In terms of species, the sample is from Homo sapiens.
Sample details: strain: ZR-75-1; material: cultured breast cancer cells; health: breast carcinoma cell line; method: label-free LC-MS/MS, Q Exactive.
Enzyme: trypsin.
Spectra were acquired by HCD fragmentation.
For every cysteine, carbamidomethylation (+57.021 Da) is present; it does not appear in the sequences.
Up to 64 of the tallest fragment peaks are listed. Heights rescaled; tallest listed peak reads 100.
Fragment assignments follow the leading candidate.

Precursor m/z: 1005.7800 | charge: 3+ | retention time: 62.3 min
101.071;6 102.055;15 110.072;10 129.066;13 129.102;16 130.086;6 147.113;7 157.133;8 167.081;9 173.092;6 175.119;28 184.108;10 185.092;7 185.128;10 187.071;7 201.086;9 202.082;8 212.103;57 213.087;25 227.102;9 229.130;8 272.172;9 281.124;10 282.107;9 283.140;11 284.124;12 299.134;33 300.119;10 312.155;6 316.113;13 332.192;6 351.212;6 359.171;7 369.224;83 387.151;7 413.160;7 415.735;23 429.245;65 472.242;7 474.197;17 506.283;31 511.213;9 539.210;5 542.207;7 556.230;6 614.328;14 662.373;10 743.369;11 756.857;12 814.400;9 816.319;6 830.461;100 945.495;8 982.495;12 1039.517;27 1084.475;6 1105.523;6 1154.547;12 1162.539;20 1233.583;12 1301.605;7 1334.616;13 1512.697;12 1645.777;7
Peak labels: {"y1 +R": 175.119, "y2 +P": 272.172, "y3 +P": 369.224, "y4 +H": 506.283, "y6 +GV": 662.373, "y8 +PA": 830.461, "y8^2": 415.735, "y9 +D": 945.495, "y10 +C": 1105.523, "y11 +G": 1162.539, "y12 +A": 1233.583, "y13 +T": 1334.616, "y16 +PDV": 1645.777, "b2 +AG": 129.066, "y3-18": 351.212, "b6-17": 539.210, "a2": 101.071, "int SP-18": 167.081, "int TA": 173.092, "int PN-28": 184.108, "int SP": 185.092, "int GE": 187.071, "int AE": 201.086, "int NS": 202.082, "int PN": 212.103, "int PD": 213.087, "int EP": 227.102, "int PNS-18": 281.124, "int SPD-18": 282.107, "int GEP": 284.124, "int PNS": 299.134, "int SPD": 300.119, "int PDV": 312.155, "int DAE": 316.113, "int PNSPD": 511.213, "int PDAEE": 542.207, "imm E": 102.055, "imm H": 110.072}
Sequence: AGEPNSPDAEEANSPDVTAGCDPAGVHPPR as its M+1 isotope
Estimated confidence: strong
Modified residues: only the fixed ones
Formula: C123H188N38O49S
Theoretical neutral mass: 3013.3108 Da
Intensity explained: 68%
Cleavages seen: 13 of 29
Protein: RNA cytosine C(5)-methyltransferase NSUN2 (NSUN2, Q08J23)
Location: 738-767
Taxon: Homo sapiens
Neutral mass: 3014.318 Da (M+1 peak)